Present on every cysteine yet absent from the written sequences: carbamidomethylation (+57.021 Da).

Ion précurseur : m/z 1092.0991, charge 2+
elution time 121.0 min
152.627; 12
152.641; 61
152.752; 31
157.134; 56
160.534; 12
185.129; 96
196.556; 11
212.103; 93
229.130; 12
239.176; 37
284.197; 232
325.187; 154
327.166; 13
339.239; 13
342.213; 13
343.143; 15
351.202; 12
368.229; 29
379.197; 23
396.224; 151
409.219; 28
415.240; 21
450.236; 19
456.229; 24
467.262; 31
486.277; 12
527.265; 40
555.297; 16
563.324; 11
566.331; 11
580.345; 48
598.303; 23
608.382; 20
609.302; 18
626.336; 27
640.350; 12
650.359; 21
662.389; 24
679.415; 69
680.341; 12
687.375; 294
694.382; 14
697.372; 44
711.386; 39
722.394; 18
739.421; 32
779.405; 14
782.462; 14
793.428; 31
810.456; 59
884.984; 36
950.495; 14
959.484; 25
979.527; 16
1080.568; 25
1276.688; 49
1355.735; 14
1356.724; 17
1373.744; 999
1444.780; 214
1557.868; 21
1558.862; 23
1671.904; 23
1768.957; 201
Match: AIVMPNLAPPVTTVEAAVAYR - high
Modifications: none
Elemental formula: C99H163N25O28S
Monoisotopic mass: 2182.1820 Da
Mass error: +0.7 ppm
Share of listed intensity explained: 80%
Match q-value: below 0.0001
From protein: Dihydroorotase (pyrC, Q8X8N8)
Location: 40-60
Species: Escherichia coli
Measured neutral mass: 2182.184 Da
Labelled peaks:
152.627; 12 "?"
152.641; 61 "?"
152.752; 31 "?"
157.134; 56 "a2"
160.534; 12 "?"
185.129; 96 "b2"
196.556; 11 "?"
212.103; 93 "int(PN)"
229.130; 12 "?"
239.176; 37 "?"
284.197; 232 "b3"
325.187; 154 "int(PNL)"
327.166; 13 "?"
339.239; 13 "?"
342.213; 13 "?"
343.143; 15 "int(MPN)"
351.202; 12 "?"
368.229; 29 "?"
379.197; 23 "?"
396.224; 151 "int(PNLA)"
409.219; 28 "y3"
415.240; 21 "b4"
450.236; 19 "?"
456.229; 24 "int(MPNL)"
467.262; 31 "?"
486.277; 12 "?"
527.265; 40 "?"
555.297; 16 "?"
563.324; 11 "?"
566.331; 11 "?"
580.345; 48 "?"
598.303; 23 "?"
608.382; 20 "?"
609.302; 18 "b6-NH3"
626.336; 27 "b6"
640.350; 12 "?"
650.359; 21 "y6"
662.389; 24 "?"
679.415; 69 "?"
680.341; 12 "?"
687.375; 294 "y13^2"
694.382; 14 "?"
697.372; 44 "?"
711.386; 39 "?"
722.394; 18 "b7-NH3"
739.421; 32 "b7"
779.405; 14 "y7"
782.462; 14 "a8"
793.428; 31 "b8-NH3"
810.456; 59 "b8"
884.984; 36 "y17^2"
950.495; 14 "y18^2"
959.484; 25 "?"
979.527; 16 "y9"
1080.568; 25 "y10"
1276.688; 49 "y12"
1355.735; 14 "y13-H2O"
1356.724; 17 "y13-NH3"
1373.744; 999 "y13"
1444.780; 214 "y14"
1557.868; 21 "y15"
1558.862; 23 "y15 iso1"
1671.904; 23 "y16"
1768.957; 201 "y17"

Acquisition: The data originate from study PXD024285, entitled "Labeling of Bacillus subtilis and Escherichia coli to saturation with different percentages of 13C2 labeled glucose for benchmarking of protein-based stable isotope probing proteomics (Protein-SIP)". Organisms in this study: Escherichia coli and Bacillus subtilis subsp. subtilis 6051-HGW. The digestion used trypsin. MS/MS on Q Exactive Plus, fragmentation by HCD.